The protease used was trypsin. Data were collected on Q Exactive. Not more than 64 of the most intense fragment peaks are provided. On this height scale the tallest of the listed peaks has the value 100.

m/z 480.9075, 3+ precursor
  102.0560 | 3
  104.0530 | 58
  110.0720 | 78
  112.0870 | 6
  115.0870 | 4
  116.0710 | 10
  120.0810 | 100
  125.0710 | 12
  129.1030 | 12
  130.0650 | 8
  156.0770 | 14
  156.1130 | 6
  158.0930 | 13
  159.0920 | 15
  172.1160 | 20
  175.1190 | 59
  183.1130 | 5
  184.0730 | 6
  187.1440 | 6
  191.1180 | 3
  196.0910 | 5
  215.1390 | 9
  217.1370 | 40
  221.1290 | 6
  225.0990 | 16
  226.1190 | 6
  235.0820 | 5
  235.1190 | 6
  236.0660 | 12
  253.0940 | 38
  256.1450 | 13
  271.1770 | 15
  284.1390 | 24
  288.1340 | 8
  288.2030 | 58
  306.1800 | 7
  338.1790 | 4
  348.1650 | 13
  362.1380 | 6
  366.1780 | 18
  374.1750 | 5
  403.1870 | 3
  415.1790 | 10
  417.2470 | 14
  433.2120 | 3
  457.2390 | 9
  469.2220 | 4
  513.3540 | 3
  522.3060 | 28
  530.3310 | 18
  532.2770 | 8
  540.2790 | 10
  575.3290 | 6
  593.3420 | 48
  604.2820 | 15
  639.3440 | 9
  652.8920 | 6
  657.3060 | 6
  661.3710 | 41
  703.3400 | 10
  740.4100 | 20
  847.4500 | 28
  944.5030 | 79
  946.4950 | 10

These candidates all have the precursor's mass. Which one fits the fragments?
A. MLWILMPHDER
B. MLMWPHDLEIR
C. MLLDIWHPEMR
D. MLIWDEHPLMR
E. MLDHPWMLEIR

Answer E: MLDHPWMLEIR. The number of matched b and y ions is 1 for A, 4 for B, 1 for C, 1 for D and 7 for E.

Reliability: 99%
Peak identities:
102.0560	immonium E
104.0530	immonium M
110.0720	immonium H
112.0870	immonium R-NH3
158.0930	y1-NH3
159.0920	immonium W
175.1190	y1
217.1370	a2
225.0990	int DH-CO
235.1190	int HP
253.0940	int DH
256.1450	int PW-CO
271.1770	y2-NH3
284.1390	int PW
288.2030	y2
366.1780	int LDH
374.1750	int MLE
415.1790	int PWM
417.2470	y3
530.3310	y4
532.2770	y8-H2O++
657.3060	int PWMLE
661.3710	y5
847.4500	y6
944.5030	y7